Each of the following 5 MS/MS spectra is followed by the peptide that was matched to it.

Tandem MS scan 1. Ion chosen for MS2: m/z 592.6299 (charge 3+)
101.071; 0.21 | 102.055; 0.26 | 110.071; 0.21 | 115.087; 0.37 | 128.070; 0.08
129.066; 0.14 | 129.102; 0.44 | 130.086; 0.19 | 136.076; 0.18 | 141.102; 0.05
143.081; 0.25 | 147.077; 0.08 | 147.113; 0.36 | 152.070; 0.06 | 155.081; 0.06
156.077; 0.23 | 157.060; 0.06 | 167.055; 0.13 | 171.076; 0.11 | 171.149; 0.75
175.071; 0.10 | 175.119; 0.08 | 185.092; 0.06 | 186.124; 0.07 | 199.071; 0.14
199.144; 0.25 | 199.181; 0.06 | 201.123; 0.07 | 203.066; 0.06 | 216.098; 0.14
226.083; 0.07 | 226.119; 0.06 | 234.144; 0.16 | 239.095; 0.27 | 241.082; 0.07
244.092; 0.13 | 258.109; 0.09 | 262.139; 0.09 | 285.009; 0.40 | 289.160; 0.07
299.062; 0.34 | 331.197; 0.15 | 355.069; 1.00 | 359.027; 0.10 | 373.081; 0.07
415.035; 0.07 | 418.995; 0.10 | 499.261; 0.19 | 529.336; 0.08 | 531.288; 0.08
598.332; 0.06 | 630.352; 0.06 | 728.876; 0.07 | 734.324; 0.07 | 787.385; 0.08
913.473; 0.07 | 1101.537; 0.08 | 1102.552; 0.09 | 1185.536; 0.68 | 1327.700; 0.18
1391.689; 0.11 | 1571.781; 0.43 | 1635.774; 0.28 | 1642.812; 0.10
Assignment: VVSSSSQSTSEVVSQKH [probable]
Formula: C72H122N22O30 | Species: Danio rerio
Ions assigned:
101.071; 0.21 "Imm-Q" | 102.055; 0.26 "Imm-E" | 110.071; 0.21 "Imm-H" | 115.087; 0.37 "?" | 128.070; 0.08 "?"
129.066; 0.14 "?" | 129.102; 0.44 "?" | 130.086; 0.19 "?" | 136.076; 0.18 "?" | 141.102; 0.05 "?"
143.081; 0.25 "?" | 147.077; 0.08 "?" | 147.113; 0.36 "?" | 152.070; 0.06 "?" | 155.081; 0.06 "?"
156.077; 0.23 "y1" | 157.060; 0.06 "?" | 167.055; 0.13 "?" | 171.076; 0.11 "?" | 171.149; 0.75 "a2"
175.071; 0.10 "?" | 175.119; 0.08 "?" | 185.092; 0.06 "?" | 186.124; 0.07 "?" | 199.071; 0.14 "?"
199.144; 0.25 "b2" | 199.181; 0.06 "?" | 201.123; 0.07 "?" | 203.066; 0.06 "?" | 216.098; 0.14 "?"
226.083; 0.07 "?" | 226.119; 0.06 "?" | 234.144; 0.16 "?" | 239.095; 0.27 "?" | 241.082; 0.07 "?"
244.092; 0.13 "?" | 258.109; 0.09 "?" | 262.139; 0.09 "?" | 285.009; 0.40 "?" | 289.160; 0.07 "?"
299.062; 0.34 "?" | 331.197; 0.15 "?" | 355.069; 1.00 "?" | 359.027; 0.10 "?" | 373.081; 0.07 "?"
415.035; 0.07 "?" | 418.995; 0.10 "?" | 499.261; 0.19 "y4" | 529.336; 0.08 "?" | 531.288; 0.08 "?"
598.332; 0.06 "y5" | 630.352; 0.06 "?" | 728.876; 0.07 "?" | 734.324; 0.07 "?" | 787.385; 0.08 "?"
913.473; 0.07 "y8" | 1101.537; 0.08 "?" | 1102.552; 0.09 "?" | 1185.536; 0.68 "?" | 1327.700; 0.18 "?"
1391.689; 0.11 "?" | 1571.781; 0.43 "?" | 1635.774; 0.28 "?" | 1642.812; 0.10 "?"

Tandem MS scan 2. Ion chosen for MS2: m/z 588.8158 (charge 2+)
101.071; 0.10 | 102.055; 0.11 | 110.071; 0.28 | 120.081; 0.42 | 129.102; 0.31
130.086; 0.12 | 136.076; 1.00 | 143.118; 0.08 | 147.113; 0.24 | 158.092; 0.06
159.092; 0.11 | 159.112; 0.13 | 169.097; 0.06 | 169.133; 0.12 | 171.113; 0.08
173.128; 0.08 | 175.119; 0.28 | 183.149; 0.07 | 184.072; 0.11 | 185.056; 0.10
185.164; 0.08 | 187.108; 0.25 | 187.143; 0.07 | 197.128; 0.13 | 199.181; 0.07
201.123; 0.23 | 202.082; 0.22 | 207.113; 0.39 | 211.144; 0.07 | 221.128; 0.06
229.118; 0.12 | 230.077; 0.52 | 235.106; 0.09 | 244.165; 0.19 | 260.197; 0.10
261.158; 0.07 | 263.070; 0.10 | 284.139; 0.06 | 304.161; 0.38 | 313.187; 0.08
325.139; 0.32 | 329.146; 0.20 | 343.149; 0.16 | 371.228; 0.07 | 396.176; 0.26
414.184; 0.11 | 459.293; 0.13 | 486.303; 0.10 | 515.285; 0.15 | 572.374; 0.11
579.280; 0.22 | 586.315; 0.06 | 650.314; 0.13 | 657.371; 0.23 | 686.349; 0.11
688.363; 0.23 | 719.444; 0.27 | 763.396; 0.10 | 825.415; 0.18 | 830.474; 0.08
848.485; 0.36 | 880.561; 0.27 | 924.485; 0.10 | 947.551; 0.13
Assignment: NDVEFLAQLK [confident]
Formula: C53H85N13O17 | Species: Danio rerio
Ions assigned:
101.071; 0.10 "Imm-Q" | 102.055; 0.11 "Imm-E" | 110.071; 0.28 "?" | 120.081; 0.42 "Imm-F" | 129.102; 0.31 "y1-H2O"
130.086; 0.12 "y1-NH3" | 136.076; 1.00 "?" | 143.118; 0.08 "?" | 147.113; 0.24 "y1" | 158.092; 0.06 "?"
159.092; 0.11 "?" | 159.112; 0.13 "?" | 169.097; 0.06 "?" | 169.133; 0.12 "?" | 171.113; 0.08 "?"
173.128; 0.08 "?" | 175.119; 0.28 "?" | 183.149; 0.07 "?" | 184.072; 0.11 "?" | 185.056; 0.10 "?"
185.164; 0.08 "?" | 187.108; 0.25 "?" | 187.143; 0.07 "?" | 197.128; 0.13 "?" | 199.181; 0.07 "?"
201.123; 0.23 "?" | 202.082; 0.22 "a2" | 207.113; 0.39 "?" | 211.144; 0.07 "?" | 221.128; 0.06 "?"
229.118; 0.12 "?" | 230.077; 0.52 "b2" | 235.106; 0.09 "?" | 244.165; 0.19 "?" | 260.197; 0.10 "y2"
261.158; 0.07 "?" | 263.070; 0.10 "?" | 284.139; 0.06 "?" | 304.161; 0.38 "?" | 313.187; 0.08 "internal-LAQ"
325.139; 0.32 "?" | 329.146; 0.20 "b3" | 343.149; 0.16 "?" | 371.228; 0.07 "y3-NH3" | 396.176; 0.26 "?"
414.184; 0.11 "?" | 459.293; 0.13 "y4" | 486.303; 0.10 "?" | 515.285; 0.15 "?" | 572.374; 0.11 "y5"
579.280; 0.22 "?" | 586.315; 0.06 "?" | 650.314; 0.13 "?" | 657.371; 0.23 "?" | 686.349; 0.11 "?"
688.363; 0.23 "?" | 719.444; 0.27 "y6" | 763.396; 0.10 "?" | 825.415; 0.18 "?" | 830.474; 0.08 "y7-H2O"
848.485; 0.36 "y7" | 880.561; 0.27 "?" | 924.485; 0.10 "?" | 947.551; 0.13 "y8"

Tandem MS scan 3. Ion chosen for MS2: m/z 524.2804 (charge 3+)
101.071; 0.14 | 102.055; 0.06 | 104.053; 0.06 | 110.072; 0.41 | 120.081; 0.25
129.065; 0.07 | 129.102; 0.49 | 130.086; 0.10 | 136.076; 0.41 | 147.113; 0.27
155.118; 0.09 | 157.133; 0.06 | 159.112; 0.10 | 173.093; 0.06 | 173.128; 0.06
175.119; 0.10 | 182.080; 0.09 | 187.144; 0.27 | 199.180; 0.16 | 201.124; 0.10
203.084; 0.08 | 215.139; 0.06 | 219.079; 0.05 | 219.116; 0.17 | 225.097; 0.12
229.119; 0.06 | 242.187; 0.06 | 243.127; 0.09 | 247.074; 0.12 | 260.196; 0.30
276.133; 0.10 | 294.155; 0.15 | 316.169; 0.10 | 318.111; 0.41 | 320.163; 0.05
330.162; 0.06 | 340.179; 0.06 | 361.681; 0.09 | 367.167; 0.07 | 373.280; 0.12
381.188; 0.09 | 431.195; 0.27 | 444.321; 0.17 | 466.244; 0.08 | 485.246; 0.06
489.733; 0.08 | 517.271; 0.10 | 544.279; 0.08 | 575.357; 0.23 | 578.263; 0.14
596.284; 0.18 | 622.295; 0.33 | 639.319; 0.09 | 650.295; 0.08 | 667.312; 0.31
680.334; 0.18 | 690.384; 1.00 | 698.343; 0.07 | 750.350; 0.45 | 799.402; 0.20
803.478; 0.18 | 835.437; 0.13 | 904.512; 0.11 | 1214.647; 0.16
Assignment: GVHSSQATLDMALLK [confident]
Formula: C67H115N19O22S | Species: Danio rerio
Ions assigned:
101.071; 0.14 "Imm-Q" | 102.055; 0.06 "?" | 104.053; 0.06 "Imm-M" | 110.072; 0.41 "Imm-H" | 120.081; 0.25 "?"
129.065; 0.07 "?" | 129.102; 0.49 "a2" | 130.086; 0.10 "y1-NH3" | 136.076; 0.41 "?" | 147.113; 0.27 "y1"
155.118; 0.09 "?" | 157.133; 0.06 "?" | 159.112; 0.10 "?" | 173.093; 0.06 "internal-AT" | 173.128; 0.06 "?"
175.119; 0.10 "?" | 182.080; 0.09 "?" | 187.144; 0.27 "y3^2" | 199.180; 0.16 "?" | 201.124; 0.10 "internal-LD-CO"
203.084; 0.08 "internal-MA" | 215.139; 0.06 "internal-TL" | 219.079; 0.05 "internal-DM-CO" | 219.116; 0.17 "?" | 225.097; 0.12 "internal-HS"
229.119; 0.06 "internal-LD" | 242.187; 0.06 "y2-H2O" | 243.127; 0.09 "?" | 247.074; 0.12 "internal-DM" | 260.196; 0.30 "y2"
276.133; 0.10 "?" | 294.155; 0.15 "b3" | 316.169; 0.10 "internal-MAL" | 318.111; 0.41 "internal-DMA" | 320.163; 0.05 "?"
330.162; 0.06 "?" | 340.179; 0.06 "?" | 361.681; 0.09 "?" | 367.167; 0.07 "?" | 373.280; 0.12 "y3"
381.188; 0.09 "b4" | 431.195; 0.27 "internal-LDMA" | 444.321; 0.17 "y4" | 466.244; 0.08 "?" | 485.246; 0.06 "?"
489.733; 0.08 "b10-H2O^2" | 517.271; 0.10 "?" | 544.279; 0.08 "?" | 575.357; 0.23 "y5" | 578.263; 0.14 "b6-H2O"
596.284; 0.18 "b6" | 622.295; 0.33 "?" | 639.319; 0.09 "a7" | 650.295; 0.08 "b7-NH3" | 667.312; 0.31 "b7"
680.334; 0.18 "?" | 690.384; 1.00 "y6" | 698.343; 0.07 "?" | 750.350; 0.45 "b8-H2O" | 799.402; 0.20 "?"
803.478; 0.18 "?" | 835.437; 0.13 "?" | 904.512; 0.11 "y8" | 1214.647; 0.16 "?"

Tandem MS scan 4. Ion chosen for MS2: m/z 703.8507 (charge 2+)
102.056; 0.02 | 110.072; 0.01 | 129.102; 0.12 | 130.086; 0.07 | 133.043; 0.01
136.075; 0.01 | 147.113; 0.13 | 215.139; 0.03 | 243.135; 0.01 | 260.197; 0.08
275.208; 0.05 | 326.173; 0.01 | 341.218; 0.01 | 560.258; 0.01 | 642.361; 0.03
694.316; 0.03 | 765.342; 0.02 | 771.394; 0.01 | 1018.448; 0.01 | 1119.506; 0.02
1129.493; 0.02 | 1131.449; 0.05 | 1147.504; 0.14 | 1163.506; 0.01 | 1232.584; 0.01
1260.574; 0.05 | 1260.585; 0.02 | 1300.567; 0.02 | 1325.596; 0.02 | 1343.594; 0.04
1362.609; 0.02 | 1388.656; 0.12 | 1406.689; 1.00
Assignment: RKLEDEC(cam)SELK [confident]
Formula: C57H99N17O22S
Ions assigned:
102.056; 0.02 "Imm-E" | 110.072; 0.01 "?" | 129.102; 0.12 "y1-H2O" | 130.086; 0.07 "y1-NH3" | 133.043; 0.01 "Imm-C(cam)"
136.075; 0.01 "?" | 147.113; 0.13 "y1" | 215.139; 0.03 "?" | 243.135; 0.01 "?" | 260.197; 0.08 "y2"
275.208; 0.05 "?" | 326.173; 0.01 "?" | 341.218; 0.01 "?" | 560.258; 0.01 "?" | 642.361; 0.03 "b5"
694.316; 0.03 "?" | 765.342; 0.02 "y6" | 771.394; 0.01 "b6" | 1018.448; 0.01 "b8" | 1119.506; 0.02 "a9"
1129.493; 0.02 "b9-H2O" | 1131.449; 0.05 "?" | 1147.504; 0.14 "b9" | 1163.506; 0.01 "?" | 1232.584; 0.01 "y10-H2O"
1260.574; 0.05 "?" | 1260.585; 0.02 "b10" | 1300.567; 0.02 "?" | 1325.596; 0.02 "?" | 1343.594; 0.04 "?"
1362.609; 0.02 "?" | 1388.656; 0.12 "?" | 1406.689; 1.00 "p"

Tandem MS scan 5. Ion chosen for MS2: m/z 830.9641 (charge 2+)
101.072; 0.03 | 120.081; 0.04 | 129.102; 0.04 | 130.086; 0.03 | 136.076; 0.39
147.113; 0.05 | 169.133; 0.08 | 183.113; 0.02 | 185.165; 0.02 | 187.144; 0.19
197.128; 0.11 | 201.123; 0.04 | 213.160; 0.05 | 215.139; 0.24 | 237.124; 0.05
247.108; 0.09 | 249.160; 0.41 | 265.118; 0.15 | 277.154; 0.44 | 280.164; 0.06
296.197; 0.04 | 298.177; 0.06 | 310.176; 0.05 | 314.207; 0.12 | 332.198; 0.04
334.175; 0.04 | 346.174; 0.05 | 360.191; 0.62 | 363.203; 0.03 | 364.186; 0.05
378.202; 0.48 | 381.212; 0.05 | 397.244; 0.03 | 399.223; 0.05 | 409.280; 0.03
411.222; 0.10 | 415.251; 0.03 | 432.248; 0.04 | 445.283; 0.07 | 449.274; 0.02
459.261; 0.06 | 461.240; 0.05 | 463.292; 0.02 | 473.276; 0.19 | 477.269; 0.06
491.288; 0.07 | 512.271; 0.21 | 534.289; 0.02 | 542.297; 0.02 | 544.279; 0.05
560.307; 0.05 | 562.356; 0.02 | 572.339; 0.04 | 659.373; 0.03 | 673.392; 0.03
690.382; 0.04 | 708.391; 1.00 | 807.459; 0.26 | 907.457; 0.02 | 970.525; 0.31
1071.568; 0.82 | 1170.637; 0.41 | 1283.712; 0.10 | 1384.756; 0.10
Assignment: LYTLVTYVPVTTYK [confident]
Formula: C81H125N15O22 | Species: Danio rerio
Ions assigned:
101.072; 0.03 "?" | 120.081; 0.04 "?" | 129.102; 0.04 "y1-H2O" | 130.086; 0.03 "y1-NH3" | 136.076; 0.39 "Imm-Y"
147.113; 0.05 "y1" | 169.133; 0.08 "internal-VP-CO" | 183.113; 0.02 "internal-VT-H2O" | 185.165; 0.02 "internal-LV-CO" | 187.144; 0.19 "internal-TL-CO"
197.128; 0.11 "internal-VP" | 201.123; 0.04 "internal-VT" | 213.160; 0.05 "internal-LV" | 215.139; 0.24 "internal-TL" | 237.124; 0.05 "internal-YT-CO"
247.108; 0.09 "internal-YT-H2O" | 249.160; 0.41 "a2" | 265.118; 0.15 "internal-YT" | 277.154; 0.44 "b2" | 280.164; 0.06 "internal-PVT-H2O"
296.197; 0.04 "internal-VPV" | 298.177; 0.06 "internal-PVT" | 310.176; 0.05 "y2" | 314.207; 0.12 "internal-TLV" | 332.198; 0.04 "?"
334.175; 0.04 "?" | 346.174; 0.05 "internal-VTY-H2O" | 360.191; 0.62 "b3-H2O" | 363.203; 0.03 "?" | 364.186; 0.05 "internal-VTY"
378.202; 0.48 "b3" | 381.212; 0.05 "?" | 397.244; 0.03 "internal-VPVT" | 399.223; 0.05 "internal-PVTT" | 409.280; 0.03 "?"
411.222; 0.10 "y3" | 415.251; 0.03 "internal-TLVT" | 432.248; 0.04 "?" | 445.283; 0.07 "?" | 449.274; 0.02 "?"
459.261; 0.06 "internal-YVPV" | 461.240; 0.05 "internal-TYVP" | 463.292; 0.02 "a4" | 473.276; 0.19 "b4-H2O" | 477.269; 0.06 "internal-YTLV"
491.288; 0.07 "b4" | 512.271; 0.21 "y4" | 534.289; 0.02 "?" | 542.297; 0.02 "?" | 544.279; 0.05 "?"
560.307; 0.05 "?" | 562.356; 0.02 "?" | 572.339; 0.04 "b5-H2O" | 659.373; 0.03 "?" | 673.392; 0.03 "b6-H2O"
690.382; 0.04 "y6-H2O" | 708.391; 1.00 "y6" | 807.459; 0.26 "y7" | 907.457; 0.02 "?" | 970.525; 0.31 "y8"
1071.568; 0.82 "y9" | 1170.637; 0.41 "y10" | 1283.712; 0.10 "y11" | 1384.756; 0.10 "?"

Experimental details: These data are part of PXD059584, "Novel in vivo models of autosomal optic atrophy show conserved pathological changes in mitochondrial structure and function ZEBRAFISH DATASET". Taxon: Danio rerio. The proteins underwent trypsin digestion. Measured on Q Exactive. Where isotope peaks gave a fragment's charge, it was converted to its singly charged m/z.